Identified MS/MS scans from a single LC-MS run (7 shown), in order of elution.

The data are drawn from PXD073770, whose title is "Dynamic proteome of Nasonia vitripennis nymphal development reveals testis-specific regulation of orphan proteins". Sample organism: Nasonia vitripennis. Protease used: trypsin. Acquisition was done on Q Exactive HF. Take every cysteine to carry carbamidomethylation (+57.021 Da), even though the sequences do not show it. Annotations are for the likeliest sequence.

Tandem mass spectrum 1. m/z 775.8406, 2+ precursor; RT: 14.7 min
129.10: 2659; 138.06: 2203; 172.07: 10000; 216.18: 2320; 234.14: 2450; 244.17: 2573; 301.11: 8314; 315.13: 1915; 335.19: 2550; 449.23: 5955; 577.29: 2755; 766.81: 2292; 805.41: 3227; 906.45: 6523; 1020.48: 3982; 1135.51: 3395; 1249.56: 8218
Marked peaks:
- 234.14: y2 +SK
- 335.19: y3 +T
- 449.23: y4 +N
- 577.29: y5 +Q
- 805.41: y7 +DL
- 906.45: y8 +T
- 1020.48: y9 +N
- 1135.51: y10 +D
- 1249.56: y11 +N
- 172.07: b2 +NG
- 301.11: b3 +E
- 129.10: y1-H2O
- 766.81: p-NH3^2
Best match: NGENDNTDLQNTSK with an M+1 precursor (almost certain)
PTMs: none | Share of listed intensity explained: 87% | Bond coverage: 10 of 13 | Neutral mass: 1549.667 Da (M+1 peak)

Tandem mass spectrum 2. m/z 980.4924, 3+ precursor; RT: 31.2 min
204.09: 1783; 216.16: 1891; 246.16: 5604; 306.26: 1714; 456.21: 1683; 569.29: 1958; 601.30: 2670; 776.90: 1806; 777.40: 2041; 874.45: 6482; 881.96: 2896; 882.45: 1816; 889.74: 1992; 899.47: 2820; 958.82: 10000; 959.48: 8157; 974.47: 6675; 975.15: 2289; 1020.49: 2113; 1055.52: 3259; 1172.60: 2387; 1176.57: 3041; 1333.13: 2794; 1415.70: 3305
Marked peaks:
- 246.16: y2 +AR
- 601.30: y5 +PEE
- 1172.60: y11
- 1415.70: y13 +KD
- 776.90: y14^2 +H
- 881.96: y16^2 +PI
- 1176.57: b11
- 1020.49: b19^2
- 456.21: b5-H2O
- 569.29: b6-H2O
- 958.82: p-CH4SO^3
- 974.47: p-NH3^3
- 777.40: y14^2 13C
Best match: SSVEAIDKAM(ox)QPIHKDASDAVKPEEAR with an M+1 precursor (highly likely)
PTMs: oxidation on M10 | Share of listed intensity explained: 57% | Bond coverage: 7 of 26 | Neutral mass: 2938.455 Da (M+1 peak)

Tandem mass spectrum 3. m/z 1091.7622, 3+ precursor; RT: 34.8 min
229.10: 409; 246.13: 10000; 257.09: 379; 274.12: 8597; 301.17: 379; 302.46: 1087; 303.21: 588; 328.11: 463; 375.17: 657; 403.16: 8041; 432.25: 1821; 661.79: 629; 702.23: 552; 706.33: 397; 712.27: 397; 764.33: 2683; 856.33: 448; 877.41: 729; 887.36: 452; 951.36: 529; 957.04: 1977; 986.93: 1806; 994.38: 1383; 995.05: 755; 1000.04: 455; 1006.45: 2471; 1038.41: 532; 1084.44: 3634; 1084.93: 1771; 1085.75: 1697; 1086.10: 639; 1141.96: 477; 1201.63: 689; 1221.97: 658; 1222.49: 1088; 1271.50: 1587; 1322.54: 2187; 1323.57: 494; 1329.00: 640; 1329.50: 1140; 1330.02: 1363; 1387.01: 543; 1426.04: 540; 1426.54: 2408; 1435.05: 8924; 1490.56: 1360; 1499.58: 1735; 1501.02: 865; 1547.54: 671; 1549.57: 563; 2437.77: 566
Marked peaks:
- 303.21: y2 +KR
- 432.25: y3 +E
- 764.33: y6 +GCD
- 877.41: y7 +I
- 1006.45: y8 +E
- 1322.54: y11 +NSD
- 661.79: y11^2
- 856.33: y14^2 +CND
- 1084.44: y18^2
- 1141.96: y19^2 +D
- 1221.97: y20^2 +C
- 1271.50: y21^2 +V
- 1329.00: y22^2 +D
- 1435.05: y24^2 +PD
- 957.04: y24^3
- 1499.58: y25^2 +E
- 274.12: b2 +CL
- 403.16: b3 +E
- 1426.04: y24-H2O^2
- 1426.54: y24-NH3^2
- 1490.56: y25-H2O^2
- 712.27: b6-H2O
- 246.13: a2
- 375.17: a3
- 328.11: internal PDD
- 702.23: internal PDDVCD
- 1329.50: y22^2 13C
Best match: CLEPDDVCDGRQDCNDNSDEIGCDEKR with an M+2 precursor (almost certain)
PTMs: only the fixed ones | Share of listed intensity explained: 77% | Bond coverage: 14 of 26 | Neutral mass: 3272.265 Da (M+2 peak)

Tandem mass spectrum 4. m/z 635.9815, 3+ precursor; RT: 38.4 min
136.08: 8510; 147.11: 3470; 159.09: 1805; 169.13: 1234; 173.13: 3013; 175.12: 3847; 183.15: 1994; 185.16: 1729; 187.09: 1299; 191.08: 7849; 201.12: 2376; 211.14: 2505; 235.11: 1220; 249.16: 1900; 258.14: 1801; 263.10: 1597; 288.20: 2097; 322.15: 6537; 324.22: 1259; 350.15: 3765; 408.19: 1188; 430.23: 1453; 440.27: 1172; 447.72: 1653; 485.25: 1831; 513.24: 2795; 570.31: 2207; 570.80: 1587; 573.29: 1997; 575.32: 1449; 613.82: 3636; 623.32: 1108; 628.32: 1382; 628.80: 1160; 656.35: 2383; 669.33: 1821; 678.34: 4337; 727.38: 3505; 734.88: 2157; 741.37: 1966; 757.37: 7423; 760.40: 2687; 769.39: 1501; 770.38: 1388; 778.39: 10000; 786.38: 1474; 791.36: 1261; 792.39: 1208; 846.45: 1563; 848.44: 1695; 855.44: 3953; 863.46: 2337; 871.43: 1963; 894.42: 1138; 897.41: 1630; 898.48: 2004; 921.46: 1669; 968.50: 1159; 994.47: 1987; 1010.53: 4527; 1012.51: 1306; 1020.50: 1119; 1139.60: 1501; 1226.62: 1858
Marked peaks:
- 175.12: y1 +R
- 656.35: y5
- 727.38: y6 +A
- 855.44: y7 +Q
- 1139.60: y11
- 1226.62: y12 +S
- 613.82: y12^2
- 678.34: y13^2 +E
- 734.88: y14^2 +L
- 778.39: y15^2 +S
- 871.43: y16^2 +W
- 350.15: b2 +YW
- 669.33: y13-H2O^2
- 769.39: y15-H2O^2
- 322.15: a2
- 173.13: internal SL-CO
- 201.12: internal SL
- 136.08: immonium Y
- 159.09: immonium W
Best match: YWSLESGGGIQASEHKR with an M+1 precursor (almost certain)
PTMs: none | Share of listed intensity explained: 43% | Bond coverage: 10 of 16 | Neutral mass: 1904.923 Da (M+1 peak)

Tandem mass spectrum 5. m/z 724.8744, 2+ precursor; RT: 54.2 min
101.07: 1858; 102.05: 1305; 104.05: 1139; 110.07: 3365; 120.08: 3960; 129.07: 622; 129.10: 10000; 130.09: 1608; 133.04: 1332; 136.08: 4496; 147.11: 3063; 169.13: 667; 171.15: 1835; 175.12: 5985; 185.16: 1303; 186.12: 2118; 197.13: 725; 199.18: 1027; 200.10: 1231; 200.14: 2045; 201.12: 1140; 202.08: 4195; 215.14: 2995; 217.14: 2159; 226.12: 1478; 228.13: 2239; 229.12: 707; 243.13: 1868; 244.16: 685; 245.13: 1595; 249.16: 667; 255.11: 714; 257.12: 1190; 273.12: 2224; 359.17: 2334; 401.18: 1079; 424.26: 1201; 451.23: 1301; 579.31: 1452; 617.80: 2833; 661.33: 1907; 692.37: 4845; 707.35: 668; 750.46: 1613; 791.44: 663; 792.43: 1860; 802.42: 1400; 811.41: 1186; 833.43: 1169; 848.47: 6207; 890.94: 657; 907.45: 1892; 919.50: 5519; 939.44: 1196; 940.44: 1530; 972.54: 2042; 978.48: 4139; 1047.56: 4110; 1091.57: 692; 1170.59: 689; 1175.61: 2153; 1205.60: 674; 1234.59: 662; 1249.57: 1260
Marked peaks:
- 175.12: y1 +R
- 451.23: y3 +FE
- 692.37: y6 +GAI
- 791.44: y7 +V
- 848.47: y8 +G
- 919.50: y9 +A
- 1047.56: y10 +Q
- 1175.61: y11 +Q
- 202.08: b2 +NS
- 273.12: b3 +A
- 401.18: b4 +Q
- 579.31: y11-H2O^2
- 255.11: b3-H2O
- 228.13: internal AGV
- 257.12: internal QAG
- 101.07: immonium Q
- 102.05: immonium E
- 120.08: immonium F
Best match: NSAQQAGVGAIFER with an M+1 precursor (almost certain)
PTMs: none | Share of listed intensity explained: 38% | Bond coverage: 9 of 13 | Neutral mass: 1447.734 Da (M+1 peak)

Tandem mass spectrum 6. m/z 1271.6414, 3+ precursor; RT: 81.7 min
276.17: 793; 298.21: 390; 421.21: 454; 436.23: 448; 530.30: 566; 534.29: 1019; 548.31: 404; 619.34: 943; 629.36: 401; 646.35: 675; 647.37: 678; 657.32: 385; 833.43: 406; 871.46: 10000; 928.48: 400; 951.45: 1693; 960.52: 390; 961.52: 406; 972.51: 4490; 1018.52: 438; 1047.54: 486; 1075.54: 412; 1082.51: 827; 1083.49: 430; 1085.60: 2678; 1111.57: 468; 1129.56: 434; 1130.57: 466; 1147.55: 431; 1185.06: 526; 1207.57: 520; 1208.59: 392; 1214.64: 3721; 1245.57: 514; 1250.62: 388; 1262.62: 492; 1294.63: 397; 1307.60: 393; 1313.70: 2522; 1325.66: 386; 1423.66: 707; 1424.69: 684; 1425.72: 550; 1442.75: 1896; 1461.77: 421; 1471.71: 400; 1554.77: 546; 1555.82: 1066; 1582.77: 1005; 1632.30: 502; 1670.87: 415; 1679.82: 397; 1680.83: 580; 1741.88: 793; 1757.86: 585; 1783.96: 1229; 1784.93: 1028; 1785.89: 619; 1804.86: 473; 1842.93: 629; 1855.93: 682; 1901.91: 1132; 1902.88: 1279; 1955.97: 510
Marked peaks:
- 646.35: y6
- 871.46: y8 +PQ
- 436.23: y8^2
- 972.51: y9 +T
- 1085.60: y10 +L
- 1214.64: y11 +E
- 1313.70: y12 +V
- 1442.75: y13 +E
- 1555.82: y14 +L
- 1741.88: y16 +GE
- 1855.93: y17 +N
- 928.48: y17^2
- 1130.57: y20^2 +QYL
- 1582.77: y28^2
- 1632.30: y29^2 +V
- 298.21: b3 +IIA
- 548.31: b5 +SY
- 647.37: b6 +V
- 833.43: b8 +GE
- 1018.52: b10 +NA
- 1147.55: b11 +E
- 1294.63: b12 +F
- 1423.66: b13 +E
- 1679.82: b15 +KQ
- 1955.97: b17 +YL
- 534.29: y10-H2O^2
- 1425.72: y13-NH3
- 1250.62: y22-NH3^2
- 530.30: b5-H2O
- 629.36: b6-H2O
- 1129.56: b11-H2O
- 421.21: internal ASYV
- 1680.83: b15 13C
Best match: IIASYVGENAEFEKQYLNGELEVELTPQGTLAER with an M+2 precursor (almost certain)
PTMs: none | Share of listed intensity explained: 67% | Bond coverage: 20 of 33 | Neutral mass: 3811.902 Da (M+2 peak)

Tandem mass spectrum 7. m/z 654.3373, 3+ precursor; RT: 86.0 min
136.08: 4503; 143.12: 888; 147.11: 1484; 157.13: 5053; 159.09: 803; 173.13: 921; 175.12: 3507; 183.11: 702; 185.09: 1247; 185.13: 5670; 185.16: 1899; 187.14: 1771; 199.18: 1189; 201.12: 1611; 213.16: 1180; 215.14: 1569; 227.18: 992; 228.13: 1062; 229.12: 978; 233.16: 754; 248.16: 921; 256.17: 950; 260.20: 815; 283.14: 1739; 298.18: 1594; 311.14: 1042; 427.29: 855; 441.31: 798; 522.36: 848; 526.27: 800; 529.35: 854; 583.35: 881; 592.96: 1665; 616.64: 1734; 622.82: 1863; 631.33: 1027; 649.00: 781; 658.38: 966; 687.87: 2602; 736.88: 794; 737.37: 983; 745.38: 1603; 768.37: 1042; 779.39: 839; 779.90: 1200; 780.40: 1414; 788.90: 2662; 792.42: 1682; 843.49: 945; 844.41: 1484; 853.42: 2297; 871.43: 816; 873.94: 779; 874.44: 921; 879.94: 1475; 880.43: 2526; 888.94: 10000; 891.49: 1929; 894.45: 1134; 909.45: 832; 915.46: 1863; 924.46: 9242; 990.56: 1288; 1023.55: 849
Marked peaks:
- 175.12: y1 +R
- 529.35: y4 +QLL
- 631.33: y10^2
- 687.87: y11^2 +L
- 745.38: y12^2 +D
- 788.90: y13^2 +S
- 853.42: y14^2 +E
- 888.94: y15^2 +A
- 592.96: y15^3
- 924.46: y16^2 +A
- 616.64: y16^3
- 185.13: b2 +LA
- 256.17: b3 +A
- 622.82: y10-NH3^2
- 736.88: y12-NH3^2
- 779.90: y13-H2O^2
- 780.40: y13-NH3^2
- 879.94: y15-H2O^2
- 880.43: y15-NH3^2
- 915.46: y16-H2O^2
- 157.13: a2
- 199.18: internal LL-CO
- 201.12: internal DL-CO
- 227.18: internal LL
- 228.13: internal LN
- 229.12: internal DL
- 737.37: y12-NH3^2 13C
Best match: LAAESDLNPQLLEQLLR plus a calcium ion in place of two protons (+37.947 Da), site not determined (highly likely)
Neutral mass: 1959.990 Da